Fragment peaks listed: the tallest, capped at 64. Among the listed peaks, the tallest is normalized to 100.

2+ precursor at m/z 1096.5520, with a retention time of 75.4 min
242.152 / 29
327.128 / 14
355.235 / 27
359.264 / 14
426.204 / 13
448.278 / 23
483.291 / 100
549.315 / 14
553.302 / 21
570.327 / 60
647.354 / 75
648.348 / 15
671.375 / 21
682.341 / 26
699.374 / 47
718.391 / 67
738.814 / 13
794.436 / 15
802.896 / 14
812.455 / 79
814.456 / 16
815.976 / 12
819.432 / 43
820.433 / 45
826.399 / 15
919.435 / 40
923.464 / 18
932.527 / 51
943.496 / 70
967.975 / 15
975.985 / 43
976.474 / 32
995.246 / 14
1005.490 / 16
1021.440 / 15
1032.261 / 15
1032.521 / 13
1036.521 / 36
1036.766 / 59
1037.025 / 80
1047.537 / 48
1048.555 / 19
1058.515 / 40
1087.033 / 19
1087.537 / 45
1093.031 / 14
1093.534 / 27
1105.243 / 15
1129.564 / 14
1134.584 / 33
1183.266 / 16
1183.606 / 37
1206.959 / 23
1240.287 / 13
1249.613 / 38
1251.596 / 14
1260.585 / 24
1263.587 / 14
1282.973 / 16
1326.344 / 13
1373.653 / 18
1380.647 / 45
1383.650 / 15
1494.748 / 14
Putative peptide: LQIQSELMDSDLTGC(+57.02)QIIK
Assignment confidence: firm
Calculated monoisotopic mass: 2191.0865 Da | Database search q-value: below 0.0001
Fragment assignments:
242.152 / 29 b2
327.128 / 14 unknown
355.235 / 27 b3
359.264 / 14 unknown
426.204 / 13 unknown
448.278 / 23 unknown
483.291 / 100 b4
549.315 / 14 unknown
553.302 / 21 b5-NH3
570.327 / 60 b5
647.354 / 75 unknown
648.348 / 15 unknown
671.375 / 21 a6
682.341 / 26 b6-NH3
699.374 / 47 b6
718.391 / 67 y6
738.814 / 13 unknown
794.436 / 15 b7-H2O
802.896 / 14 y14-H2O^2
812.455 / 79 b7
814.456 / 16 unknown
815.976 / 12 unknown
819.432 / 43 y7
820.433 / 45 y7 13C
826.399 / 15 unknown
919.435 / 40 y16^2
923.464 / 18 unknown
932.527 / 51 y8
943.496 / 70 b8
967.975 / 15 unknown
975.985 / 43 y17^2
976.474 / 32 unknown
995.246 / 14 unknown
1005.490 / 16 unknown
1021.440 / 15 unknown
1032.261 / 15 unknown
1032.521 / 13 unknown
1036.521 / 36 unknown
1036.766 / 59 unknown
1037.025 / 80 unknown
1047.537 / 48 y9
1048.555 / 19 unknown
1058.515 / 40 b9
1087.033 / 19 unknown
1087.537 / 45 parent-H2O^2
1093.031 / 14 unknown
1093.534 / 27 unknown
1105.243 / 15 unknown
1129.564 / 14 unknown
1134.584 / 33 y10
1183.266 / 16 unknown
1183.606 / 37 unknown
1206.959 / 23 unknown
1240.287 / 13 unknown
1249.613 / 38 y11
1251.596 / 14 unknown
1260.585 / 24 b11
1263.587 / 14 unknown
1282.973 / 16 unknown
1326.344 / 13 unknown
1373.653 / 18 b12
1380.647 / 45 y12
1383.650 / 15 unknown
1494.748 / 14 unknown

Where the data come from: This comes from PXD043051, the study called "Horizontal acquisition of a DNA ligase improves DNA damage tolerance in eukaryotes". The origin of the sample is Adineta vaga. Sample conditions: material: whole animal soluble protein extract. Cleavage enzyme: trypsin. Mass spectrometer used: timsTOF Pro.